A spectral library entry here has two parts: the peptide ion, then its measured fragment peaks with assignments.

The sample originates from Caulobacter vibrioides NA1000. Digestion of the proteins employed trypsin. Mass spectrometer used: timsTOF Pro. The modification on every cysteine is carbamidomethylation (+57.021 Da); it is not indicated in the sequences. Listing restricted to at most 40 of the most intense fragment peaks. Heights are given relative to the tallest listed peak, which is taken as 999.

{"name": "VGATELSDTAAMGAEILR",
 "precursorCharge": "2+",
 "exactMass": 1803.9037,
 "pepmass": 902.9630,
 "MZ": [288.202,401.287,422.204,440.214,450.244,458.225,472.241,530.331,534.258,543.313,553.298,571.308,601.369,619.349,640.331,647.339,658.341,658.389,679.315,773.367,789.429,792.402,860.466,863.441,874.415,893.948,927.445,931.504,945.456,977.481,1016.492,1032.548,1147.572,1234.609,1275.647,1347.694,1786.903,1790.878,1804.914,1807.899],
 "RelativeIntensity": [36,47,37,67,47,135,64,57,60,72,72,167,38,37,78,66,57,250,86,80,193,37,221,69,67,154,52,134,77,60,98,57,204,81,45,48,169,95,999,359],
 "assignment": ["y2","y3","","b5-18","","b5","","y4","","a6","b6-18","b6","y5","","b7-18","","b7","y6","","b8","y7","","y8","","b9","precursor-18^2+","b10-18","y9","b10","","b11","y10","y11","y12","","y13","","","precursor",""]}
Match probability: 99%

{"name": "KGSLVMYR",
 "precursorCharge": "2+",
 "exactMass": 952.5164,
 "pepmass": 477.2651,
 "MZ": [209.168,285.154,295.109,300.177,304.164,313.124,321.154,330.218,338.174,338.186,341.215,351.208,357.215,358.246,369.212,450.742,456.295,469.224,469.704,513.318,568.291,597.344,626.398,681.378,682.364,716.394,750.411,755.444,761.404,768.410,807.415,809.462,825.428,825.470,835.421,838.412,918.492,935.502,953.526,954.574],
 "RelativeIntensity": [28,40,58,40,65,28,67,32,28,111,37,48,38,60,71,31,30,230,29,134,385,40,91,226,37,140,61,134,40,339,44,38,999,155,65,40,76,503,924,173],
 "assignment": ["","","","","","","y2-17","","","y2","","","internal GSLV","","b4-17","","","y3","","","y4","","","y5","","","","","b7-18","y6","y7-18","","y7","","","","","","precursor",""]}
Match probability: 99%

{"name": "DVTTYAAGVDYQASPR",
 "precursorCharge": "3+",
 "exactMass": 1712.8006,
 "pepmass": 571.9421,
 "MZ": [251.101,272.125,349.162,352.670,354.681,359.205,368.633,381.174,399.187,404.182,410.167,430.242,431.240,489.170,515.258,524.257,532.778,540.283,541.264,558.301,559.271,576.309,590.303,616.237,679.281,680.298,686.332,690.338,721.364,743.348,751.329,779.369,791.371,819.357,836.393,841.385,892.401,992.479,1063.514,1122.495],
 "RelativeIntensity": [139,95,90,76,96,319,75,115,74,75,93,439,235,83,76,77,84,107,236,999,77,83,75,90,81,132,116,310,349,81,76,178,86,214,615,105,117,299,240,218],
 "assignment": ["","internal GVD","","y6-17^2+","","y3","","","b4-18","","","y4","","","","","","","","y5","y11-17^2+","","","","","","","","y6","","","","","","y7","","","y9","y10",""]}
Match probability: 99%

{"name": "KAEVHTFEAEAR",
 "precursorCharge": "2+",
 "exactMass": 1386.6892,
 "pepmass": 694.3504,
 "MZ": [231.111,247.164,272.159,329.175,329.185,375.200,410.234,428.250,429.259,446.239,448.271,471.721,524.125,531.273,558.253,565.310,566.255,566.297,572.353,576.806,613.848,621.305,626.796,630.299,638.363,640.379,668.355,672.845,677.326,678.336,686.361,722.351,723.347,744.307,823.404,825.409,960.452,1369.777,1370.675,1387.698],
 "RelativeIntensity": [18,30,23,30,32,27,21,82,60,50,22,24,21,18,17,44,31,28,20,31,18,26,25,83,17,29,24,18,20,27,22,38,40,18,92,35,169,100,64,999],
 "assignment": ["","","","","b3","y3","b4-18","b4","","y4","","y8-18^2+","","","y5-17","b5","","","","","","y11-18^2+","","y11^2+","","","","","","","","y6","","","y7","","y8","","","precursor"]}
Match probability: 99%